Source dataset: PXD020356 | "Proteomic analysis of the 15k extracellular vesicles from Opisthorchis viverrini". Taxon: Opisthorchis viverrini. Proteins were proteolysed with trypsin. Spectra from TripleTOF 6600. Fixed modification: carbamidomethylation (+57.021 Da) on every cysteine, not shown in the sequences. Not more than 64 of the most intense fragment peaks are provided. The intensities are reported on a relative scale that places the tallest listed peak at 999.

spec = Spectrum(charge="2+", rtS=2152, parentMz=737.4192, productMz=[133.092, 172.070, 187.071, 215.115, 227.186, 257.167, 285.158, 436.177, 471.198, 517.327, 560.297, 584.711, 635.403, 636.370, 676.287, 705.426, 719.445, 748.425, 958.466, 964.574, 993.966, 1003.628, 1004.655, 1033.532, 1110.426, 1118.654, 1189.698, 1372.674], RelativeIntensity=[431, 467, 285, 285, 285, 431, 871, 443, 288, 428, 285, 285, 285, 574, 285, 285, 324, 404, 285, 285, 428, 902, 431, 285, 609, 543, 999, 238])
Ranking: {"NGLADPYLILSLGK": 0.90}
PTMs: none | Formula: C68H112N16O20 | Theoretical neutral mass: 1472.8239 Da | Matched intensity: 35% | Bond coverage: 4 of 13 | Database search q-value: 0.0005 | Organism: Opisthorchis viverrini | Measured neutral mass: 1472.824 Da | Residues the ladder does not order: N1-G2, P6-K14
Interpreted peaks: 172.070 is b2, 257.167 is a3, 285.158 is b3, 1003.628 is y9, 1118.654 is y10, 1189.698 is y11